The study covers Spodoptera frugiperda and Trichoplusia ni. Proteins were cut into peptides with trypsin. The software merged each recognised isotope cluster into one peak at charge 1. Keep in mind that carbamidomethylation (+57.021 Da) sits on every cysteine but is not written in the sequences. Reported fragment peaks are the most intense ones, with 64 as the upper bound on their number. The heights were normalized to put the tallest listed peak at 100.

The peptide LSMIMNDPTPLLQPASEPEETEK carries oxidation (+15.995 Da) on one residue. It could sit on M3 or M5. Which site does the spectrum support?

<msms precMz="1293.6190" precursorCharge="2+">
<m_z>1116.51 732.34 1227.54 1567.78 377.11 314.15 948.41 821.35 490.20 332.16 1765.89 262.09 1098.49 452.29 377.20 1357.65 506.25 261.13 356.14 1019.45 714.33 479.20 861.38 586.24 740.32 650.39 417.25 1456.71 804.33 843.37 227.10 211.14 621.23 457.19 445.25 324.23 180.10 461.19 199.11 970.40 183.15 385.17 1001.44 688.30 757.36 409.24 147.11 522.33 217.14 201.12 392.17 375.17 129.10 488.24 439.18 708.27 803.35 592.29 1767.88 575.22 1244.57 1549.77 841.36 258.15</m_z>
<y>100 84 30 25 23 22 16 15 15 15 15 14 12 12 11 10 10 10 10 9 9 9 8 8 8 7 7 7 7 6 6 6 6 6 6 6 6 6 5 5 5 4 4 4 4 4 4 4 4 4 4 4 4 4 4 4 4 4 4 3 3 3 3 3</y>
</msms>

Fits M5, not M3: b3 at 332.16 and b4 at 445.25. The peptide is LSMIM(ox)NDPTPLLQPASEPEETEK, with the modification on M5.

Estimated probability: 99%
What each peak is: 147.11 (y1); 377.20 (y3); 506.25 (y4); 732.34 (y6); 861.38 (y7); 948.41 (y8); 1244.57 (y11); 1357.65 (y12); 1765.89 (y16); 201.12 (b2); 332.16 (b3); 445.25 (b4); 592.29 (b5); 821.35 (b7); 1019.45 (b9); 1116.51 (b10); 1567.78 (b14); 129.10 (y1-H2O); 258.15 (y2-H2O); 488.24 (y4-H2O); 714.33 (y6-H2O); 843.37 (y7-H2O); 1227.54 (y11-NH3); 314.15 (b3-H2O); 757.36 (b7-CH4SO); 803.35 (b7-H2O); 804.33 (b7-NH3); 1001.44 (b9-H2O); 1098.49 (b10-H2O); 1549.77 (b14-H2O); 417.25 (a4); 183.15 (internal PL-CO); 199.11 (internal PT); 211.14 (internal PL); 227.10 (internal EP); 261.13 (internal IM(ox)); 262.09 (internal M(ox)N); 324.23 (internal PLL); 356.14 (internal EPE); 375.17 (internal IM(ox)N); 377.11 (internal M(ox)ND); 385.17 (internal PASE); 392.17 (internal MIM(ox)); 409.24 (internal PTPL); 452.29 (internal PLLQ); 457.19 (internal PEET); 479.20 (internal SMIM(ox)); 490.20 (internal IM(ox)ND); 522.33 (internal PTPLL); 586.24 (internal PEETE); 650.39 (internal PTPLLQ)